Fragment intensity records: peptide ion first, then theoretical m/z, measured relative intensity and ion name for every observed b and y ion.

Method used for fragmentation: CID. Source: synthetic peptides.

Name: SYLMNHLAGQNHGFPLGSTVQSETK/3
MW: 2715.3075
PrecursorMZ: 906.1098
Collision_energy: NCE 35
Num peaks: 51
364.19 6 b3
373.67 2 b6²⁺
464.24 7 y4
465.73 2 b8²⁺
468.74 2 y9²⁺
494.24 1 b9²⁺
495.23 1 b4
558.27 1 b10²⁺
573.80 4 y11²⁺
592.29 5 y5
609.27 3 b5
647.34 5 y12²⁺
675.85 5 y13²⁺
683.82 12 b12²⁺
712.33 29 b13²⁺
744.38 9 y14²⁺
746.33 11 b6
785.86 96 b14²⁺
792.41 8 y7
801.40 4 y15²⁺
834.39 4 b15²⁺
859.41 13 b7
865.43 14 y16²⁺
879.44 30 y8
890.93 23 b16²⁺
893.94 33 y17²⁺
919.44 3 b17²⁺
929.46 24 y18²⁺
930.45 13 b8
936.46 20 y9
962.96 6 b18²⁺
986.00 23 y19²⁺
987.47 10 b9
1013.48 2 b19²⁺
1049.55 13 y10
1054.53 30 y20²⁺
1063.02 6 b20²⁺
1111.55 24 y21²⁺
1115.53 9 b10
1127.05 11 b21²⁺
1146.60 100 y11
1170.56 1 b22²⁺
1229.57 7 b11
1233.61 10 y23²⁺
1235.08 26 b23²⁺
1285.61 5 b24²⁺
1293.67 11 y12
1350.69 13 y13
1366.63 3 b12
1423.65 2 b13
1570.72 4 b14

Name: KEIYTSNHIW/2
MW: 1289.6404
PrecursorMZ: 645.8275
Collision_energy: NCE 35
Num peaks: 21
205.10 4 y1
258.14 2 b2
318.18 10 y2
371.23 6 b3
455.24 3 y3
460.72 2 y7²⁺
487.24 100 b8²⁺
517.26 6 y8²⁺
534.29 16 b4
543.78 90 b9²⁺
569.28 3 y4
581.78 3 y9²⁺
635.34 5 b5
656.32 2 y5
757.36 10 y6
836.41 5 b7
920.43 12 y7
973.47 45 b8
1033.51 12 y8
1086.56 8 b9
1162.55 13 y9

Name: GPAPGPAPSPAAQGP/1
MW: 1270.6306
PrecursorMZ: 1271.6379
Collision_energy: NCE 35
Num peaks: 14
540.28 5 y6
548.28 1 b7
724.36 16 y8
732.37 7 b9
795.40 2 y9
892.45 10 y10
900.46 6 b11
949.47 6 y11
971.49 11 b12
1046.53 100 y12
1099.55 24 b13
1117.56 21 y13
1156.57 18 b14
1214.62 2 y14

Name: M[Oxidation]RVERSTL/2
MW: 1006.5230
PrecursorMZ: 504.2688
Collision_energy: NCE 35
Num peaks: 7
344.68 29 b5²⁺
388.20 29 b6²⁺
430.75 14 y7²⁺
438.72 100 b7²⁺
476.28 29 y4
688.36 43 b5
704.39 14 y6

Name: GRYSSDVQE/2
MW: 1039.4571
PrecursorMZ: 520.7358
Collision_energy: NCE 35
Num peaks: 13
148.06 6 y1
214.13 5 b2
276.12 29 y2
375.19 9 y3
383.18 16 b7²⁺
447.21 100 b8²⁺
464.23 9 b4
490.21 16 y4
551.26 6 b5
666.28 12 b6
765.35 96 b7
827.34 6 y7
893.41 77 b8

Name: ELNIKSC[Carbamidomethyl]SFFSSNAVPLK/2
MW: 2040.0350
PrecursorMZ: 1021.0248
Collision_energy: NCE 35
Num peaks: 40
357.18 100 b3
456.32 11 y4
470.26 12 b4
481.77 2 y9²⁺
527.36 5 y5
540.26 2 b9²⁺
555.30 2 y10²⁺
598.36 6 b5
613.80 1 b10²⁺
641.40 7 y6
657.31 2 b11²⁺
685.39 10 b6
722.35 2 y13²⁺
728.43 7 y7
757.85 7 b13²⁺
786.40 21 y14²⁺
793.37 15 b14²⁺
815.46 33 y8
842.90 24 b15²⁺
845.42 12 b7
891.43 5 b16²⁺
899.96 26 y16²⁺
932.45 9 b8
956.50 21 y17²⁺
962.53 28 y9
1079.52 7 b9
1109.60 20 y10
1196.63 21 y11
1226.59 11 b10
1313.62 4 b11
1356.66 24 y12
1400.65 3 b12
1443.69 95 y13
1514.69 4 b13
1571.79 33 y14
1585.73 6 b14
1684.80 2 b15
1684.87 72 y15
1781.85 2 b16
1894.94 2 b17

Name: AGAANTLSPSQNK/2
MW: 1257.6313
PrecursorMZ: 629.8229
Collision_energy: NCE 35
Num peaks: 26
200.10 2 b3
261.16 5 y2
271.14 5 b4
385.18 6 b5
387.21 1 y7²⁺
389.21 2 y3
437.74 2 y8²⁺
476.25 3 y4
486.23 6 b6
494.76 7 y9²⁺
530.28 9 y10²⁺
565.79 11 y11²⁺
573.30 100 y5
594.30 14 y12²⁺
599.31 25 b7
660.33 85 y6
686.35 16 b8
773.42 37 y7
783.40 2 b9
870.43 6 b10
874.46 23 y8
988.51 22 y9
998.49 7 b11
1059.54 3 y10
1112.53 4 b12
1130.58 2 y11

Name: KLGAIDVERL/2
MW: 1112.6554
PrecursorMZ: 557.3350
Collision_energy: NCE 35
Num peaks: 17
242.19 8 b2
288.20 7 y2
299.21 1 b3
370.24 5 b4
417.25 5 y3
483.33 13 b5
491.79 9 b9²⁺
493.29 3 y9²⁺
516.31 34 y4
598.36 20 b6
631.34 35 y5
697.42 3 b7
744.43 29 y6
815.46 8 y7
826.47 6 b8
872.48 100 y8
985.57 61 y9

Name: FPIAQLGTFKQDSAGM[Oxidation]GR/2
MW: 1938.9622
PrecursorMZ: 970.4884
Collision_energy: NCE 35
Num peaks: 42
358.21 6 b3
429.25 8 b4
436.20 10 y4
483.23 4 y9²⁺
507.23 6 y5
557.31 19 b5
594.27 75 y6
607.29 8 y11²⁺
616.35 2 b11²⁺
635.80 6 y12²⁺
670.39 29 b6
673.86 4 b12²⁺
692.34 6 y13²⁺
709.29 19 y7
717.37 4 b13²⁺
727.41 4 b7
752.89 6 b14²⁺
756.37 10 y14²⁺
791.89 46 y15²⁺
828.46 6 b8
837.35 33 y8
848.43 12 y16²⁺
854.92 6 b16²⁺
883.43 6 b17²⁺
896.95 31 y17²⁺
965.45 2 y9
975.53 10 b9
1103.62 25 b10
1112.52 27 y10
1213.56 31 y11
1231.68 12 b11
1270.58 100 y12
1346.71 85 b12
1383.67 35 y13
1433.74 4 b13
1504.78 8 b14
1511.73 10 y14
1561.80 2 b15
1582.76 12 y15
1695.85 6 y16
1708.84 2 b16
1765.86 4 b17

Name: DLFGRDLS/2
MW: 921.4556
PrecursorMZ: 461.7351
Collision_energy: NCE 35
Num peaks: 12
229.12 40 b2
347.68 69 y6²⁺
376.19 20 b3
404.22 2 y7²⁺
409.21 36 b7²⁺
433.21 5 b4
490.26 2 y4
547.28 51 y5
589.31 4 b5
694.35 100 y6
704.34 3 b6
817.42 29 b7

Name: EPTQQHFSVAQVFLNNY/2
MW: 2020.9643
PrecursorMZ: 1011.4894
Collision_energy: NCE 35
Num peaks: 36
296.12 6 y2
410.17 28 y3
456.21 2 b4
478.22 4 b8²⁺
523.25 36 y4
563.27 4 b10²⁺
584.27 4 b5
627.30 4 b11²⁺
670.32 96 y5
676.83 8 b12²⁺
721.33 8 b6
750.37 15 b13²⁺
769.39 34 y6
783.89 6 y13²⁺
806.91 26 b14²⁺
847.92 17 y14²⁺
863.93 32 b15²⁺
868.39 15 b7
897.45 40 y7
898.44 42 y15²⁺
920.95 75 b16²⁺
946.97 11 y16²⁺
955.43 11 b8
968.48 60 y8
1054.50 42 b9
1067.55 9 y9
1125.53 32 b10
1154.58 8 y10
1253.59 40 b11
1301.65 6 y11
1352.66 100 b12
1438.71 8 y12
1499.73 38 b13
1566.77 4 y13
1612.81 34 b14
1726.85 2 b15

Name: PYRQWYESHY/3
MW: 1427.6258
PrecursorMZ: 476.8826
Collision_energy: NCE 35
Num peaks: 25
182.08 46 y1
209.12 2 b3²⁺
261.12 6 b2
268.11 2 y4²⁺
273.15 8 b4²⁺
319.14 14 y2
349.64 9 y5²⁺
366.18 32 b5²⁺
406.17 30 y3
417.22 66 b3
447.72 20 b6²⁺
506.71 2 y7²⁺
512.24 25 b7²⁺
535.21 40 y4
545.28 10 b4
555.75 22 b8²⁺
584.76 75 y8²⁺
624.28 56 b9²⁺
666.29 100 y9²⁺
698.28 34 y5
731.36 12 b5
884.36 3 y6
894.43 3 b6
1023.47 5 b7
1110.50 5 b8

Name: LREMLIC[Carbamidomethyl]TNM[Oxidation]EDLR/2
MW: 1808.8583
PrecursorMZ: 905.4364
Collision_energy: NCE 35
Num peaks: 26
270.19 1 b2
288.20 68 y2
399.24 3 b3
403.23 8 y3
530.28 2 b4
532.27 1 y4
643.36 3 b5
679.31 1 y5
756.44 12 b6
761.84 2 b12²⁺
793.35 2 y6
818.38 1 b13²⁺
848.89 4 y13²⁺
894.40 3 y7
916.47 2 b7
1017.52 2 b8
1054.43 9 y8
1131.56 4 b9
1167.51 7 y9
1278.60 1 b10
1280.60 2 y10
1407.64 6 b11
1411.64 3 y11
1522.67 100 b12
1540.68 4 y12
1635.75 5 b13

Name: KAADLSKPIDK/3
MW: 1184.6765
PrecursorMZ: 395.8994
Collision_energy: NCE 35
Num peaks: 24
131.57 1 y2²⁺
147.11 21 y1
200.14 1 b2
236.64 15 y4²⁺
262.14 8 y2
271.18 1 b3
300.69 5 y5²⁺
344.21 10 y6²⁺
357.71 2 b7²⁺
375.22 6 y3
386.20 25 b4
400.75 60 y7²⁺
458.26 8 y8²⁺
462.78 5 b9²⁺
472.28 77 y4
493.78 24 y9²⁺
499.29 10 b5
520.29 35 b10²⁺
529.30 100 y10²⁺
586.32 12 b6
600.37 9 y5
687.40 9 y6
714.41 4 b7
915.51 1 y8